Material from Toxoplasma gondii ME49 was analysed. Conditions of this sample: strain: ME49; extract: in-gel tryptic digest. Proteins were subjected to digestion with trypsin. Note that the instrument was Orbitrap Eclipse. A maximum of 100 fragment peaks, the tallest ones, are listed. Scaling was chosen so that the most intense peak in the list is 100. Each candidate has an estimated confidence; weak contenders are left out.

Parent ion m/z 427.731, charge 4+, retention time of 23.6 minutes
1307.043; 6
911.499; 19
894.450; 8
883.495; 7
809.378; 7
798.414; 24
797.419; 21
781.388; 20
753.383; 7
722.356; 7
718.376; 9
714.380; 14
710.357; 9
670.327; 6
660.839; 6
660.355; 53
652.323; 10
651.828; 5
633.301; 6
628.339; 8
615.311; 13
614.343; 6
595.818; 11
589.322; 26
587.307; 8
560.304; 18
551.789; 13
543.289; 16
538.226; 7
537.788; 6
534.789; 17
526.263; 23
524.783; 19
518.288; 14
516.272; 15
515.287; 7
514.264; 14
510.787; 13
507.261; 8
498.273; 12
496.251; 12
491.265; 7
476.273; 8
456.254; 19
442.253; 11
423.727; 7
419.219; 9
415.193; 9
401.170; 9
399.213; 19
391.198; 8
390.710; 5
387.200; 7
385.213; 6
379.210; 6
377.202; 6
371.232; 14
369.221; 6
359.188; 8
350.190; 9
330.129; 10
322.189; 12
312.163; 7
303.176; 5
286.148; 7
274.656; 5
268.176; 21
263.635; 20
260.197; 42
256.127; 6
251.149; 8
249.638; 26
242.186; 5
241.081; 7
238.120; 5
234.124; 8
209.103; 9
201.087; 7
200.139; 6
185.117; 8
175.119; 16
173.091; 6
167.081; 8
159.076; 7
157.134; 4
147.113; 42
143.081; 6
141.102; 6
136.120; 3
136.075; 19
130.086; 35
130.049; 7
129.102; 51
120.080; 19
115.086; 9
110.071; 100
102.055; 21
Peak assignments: 147.113 (y1), 260.197 (y2), 518.288 (y4), 589.322 (y5), 660.355 (y6), 797.419 (y7), 399.213 (y7^2), 534.789 (y10^2), 543.289 (b4), 798.414 (b7), 911.499 (b8), 456.254 (b8^2), 524.783 (b9^2), 350.190 (b9^3), 560.304 (b10^2), 595.818 (b11^2), 129.102 (y1-18), 130.086 (y1-17), 242.186 (y2-18), 371.232 (y3-18), 268.176 (b2-17), 526.263 (b4-17), 263.635 (b4-17^2), 312.163 (b5-17^2), 710.357 (b6-17), 390.710 (b7-18^2), 391.198 (b7-17^2), 516.272 (b9-17^2), 551.789 (b10-17^2), 587.307 (b11-17^2), 651.828 (b12-17^2), 115.086 (AA-28 internal), 143.081 (AA internal), 159.076 (SA internal), 173.091 (AE-28 internal), 201.087 (AE internal), 209.103 (HA internal), 251.149 (LH internal), 322.189 (ALH internal), 330.129 (AEE internal), 401.170 (AAEE internal), 415.193 (REE internal), 102.055 (immonium E), 110.071 (immonium H)
Suggested sequence: KREEPSALHAAEELK (confidence 99%)
Chemical formula: C73H122N22O25; Monoisotopic mass: 1706.8951 Da; Source protein: AP2 domain transcription factor AP2X-4 (AP2X4, S8GEQ8); Location: 741-755; Precursor neutral mass: 1706.895 Da